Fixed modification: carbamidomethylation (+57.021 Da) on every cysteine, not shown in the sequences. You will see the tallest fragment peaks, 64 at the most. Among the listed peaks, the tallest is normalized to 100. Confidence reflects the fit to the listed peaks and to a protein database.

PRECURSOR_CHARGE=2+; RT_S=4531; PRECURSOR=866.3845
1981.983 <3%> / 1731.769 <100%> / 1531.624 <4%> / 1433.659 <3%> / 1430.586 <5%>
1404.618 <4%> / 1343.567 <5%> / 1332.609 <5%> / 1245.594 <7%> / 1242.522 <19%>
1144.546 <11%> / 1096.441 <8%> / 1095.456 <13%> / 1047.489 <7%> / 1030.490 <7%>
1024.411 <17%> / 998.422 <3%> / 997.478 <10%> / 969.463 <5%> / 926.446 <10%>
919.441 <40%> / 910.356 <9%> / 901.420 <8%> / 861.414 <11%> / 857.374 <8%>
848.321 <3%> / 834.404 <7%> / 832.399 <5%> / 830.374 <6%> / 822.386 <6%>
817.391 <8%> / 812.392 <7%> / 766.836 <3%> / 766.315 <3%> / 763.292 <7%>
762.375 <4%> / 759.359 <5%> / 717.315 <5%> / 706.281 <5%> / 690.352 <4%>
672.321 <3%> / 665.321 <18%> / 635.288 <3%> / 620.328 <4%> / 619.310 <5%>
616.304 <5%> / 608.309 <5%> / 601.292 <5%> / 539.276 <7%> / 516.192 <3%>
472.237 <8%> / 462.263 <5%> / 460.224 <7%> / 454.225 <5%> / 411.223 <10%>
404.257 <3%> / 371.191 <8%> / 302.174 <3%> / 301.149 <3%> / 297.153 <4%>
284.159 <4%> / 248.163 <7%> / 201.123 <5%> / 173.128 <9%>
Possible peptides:
#1 SLTSTFANFGS[Phospho]GAYTK	0.99
Monoisotopic mass: 1730.7553 Da | Cleavages seen: 12 of 15 | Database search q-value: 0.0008 | Measured neutral mass: 1730.754 Da | Residues whose order the peaks leave open: S1-L2, G12-A13, T15-K16
Fragment assignments: {"173.128": "a2", "201.123": "b2", "248.163": "y2", "284.159": "b3-H2O", "302.174": "b3", "371.191": "b4-H2O", "411.223": "y3", "472.237": "b5-H2O", "539.276": "y5", "608.309": "y6-H3PO4", "619.310": "b6-H2O", "665.321": "y7-H3PO4", "690.352": "b7-H2O", "706.281": "y6", "763.292": "y7", "766.315": "y14++", "812.392": "y8-H3PO4", "817.391": "precursor-H3PO4++", "822.386": "b8", "857.374": "precursor-H2O++", "910.356": "y8", "926.446": "y9-H3PO4", "969.463": "b9", "997.478": "y10-H3PO4", "1024.411": "y9", "1095.456": "y10", "1144.546": "y11-H3PO4", "1242.522": "y11", "1245.594": "y12-H3PO4", "1332.609": "y13-H3PO4", "1343.567": "y12", "1430.586": "y13", "1433.659": "y14-H3PO4", "1531.624": "y14", "1731.769": "precursor"}

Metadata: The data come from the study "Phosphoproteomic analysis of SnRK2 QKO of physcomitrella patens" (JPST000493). Sample conditions: organism: Physcomitrella patens. Cleaved with trypsin. Measured on TripleTOF 5600.